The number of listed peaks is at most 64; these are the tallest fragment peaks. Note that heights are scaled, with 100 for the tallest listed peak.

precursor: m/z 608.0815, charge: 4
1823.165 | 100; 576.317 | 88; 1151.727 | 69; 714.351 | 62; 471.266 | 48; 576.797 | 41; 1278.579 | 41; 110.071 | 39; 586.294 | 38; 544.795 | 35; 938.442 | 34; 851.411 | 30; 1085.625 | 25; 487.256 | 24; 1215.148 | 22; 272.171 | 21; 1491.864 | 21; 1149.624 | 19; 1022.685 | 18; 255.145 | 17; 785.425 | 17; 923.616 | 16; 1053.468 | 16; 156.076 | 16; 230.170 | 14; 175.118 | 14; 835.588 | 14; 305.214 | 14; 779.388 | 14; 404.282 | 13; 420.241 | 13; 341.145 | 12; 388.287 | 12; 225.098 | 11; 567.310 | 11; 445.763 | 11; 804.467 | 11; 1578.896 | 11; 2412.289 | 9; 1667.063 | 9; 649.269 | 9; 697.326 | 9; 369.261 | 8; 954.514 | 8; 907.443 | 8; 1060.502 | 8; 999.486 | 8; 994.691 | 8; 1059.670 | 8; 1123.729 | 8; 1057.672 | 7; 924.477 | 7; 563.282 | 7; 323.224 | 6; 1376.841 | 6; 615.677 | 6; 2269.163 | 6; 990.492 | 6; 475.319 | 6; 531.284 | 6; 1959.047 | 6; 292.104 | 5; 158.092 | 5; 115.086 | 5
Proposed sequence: [+304.2071]-K[+304.2071]VSVEPQDSHQDAQPR
P(correct): 0.99
Next best: none in contention
Elemental formula: C91[13C]14H171N27[15N]4O34 | Calculated monoisotopic mass: 2428.2956 Da | Mass error: +0.5 ppm | Protein match: Solute carrier organic anion transporter family member 2B1 (Slco2b1, Q8BXB6) | Position in protein: 19-34 | Taxon: Mus musculus | Precursor neutral mass: 2428.297 Da | Residues whose order the peaks leave open: V2-S3, P6-Q7, A13-Q14
Fragment assignments: 1151.727 (b5), 714.351 (y6), 471.266 (y4), 1278.579 (y11), 110.071 (immonium H), 586.294 (y5), 938.442 (y8), 851.411 (y7), 1215.148 (precursor 2+), 272.171 (y2), 1491.864 (b8), 1022.685 (b4), 255.145 (y2-NH3), 923.616 (b3), 1053.468 (y9), 175.118 (y1), 305.214 (cleaved tag), 341.145 (int PQD), 225.098 (int SH), 1578.896 (b9), 697.326 (y6-NH3), 369.261 (b1 2+), 994.691 (a4), 1123.729 (a5), 1376.841 (b7), 1959.047 (b12), 158.092 (y1-NH3)

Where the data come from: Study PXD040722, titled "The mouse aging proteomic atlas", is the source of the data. The analysed material came from Mus musculus. Sample conditions: strain: C57BL/6J; genotype: wild type; mixed in run: ages 6, 15, 24 and 30 months. Digested with trypsin. Instrument of acquisition: Orbitrap Fusion Lumos.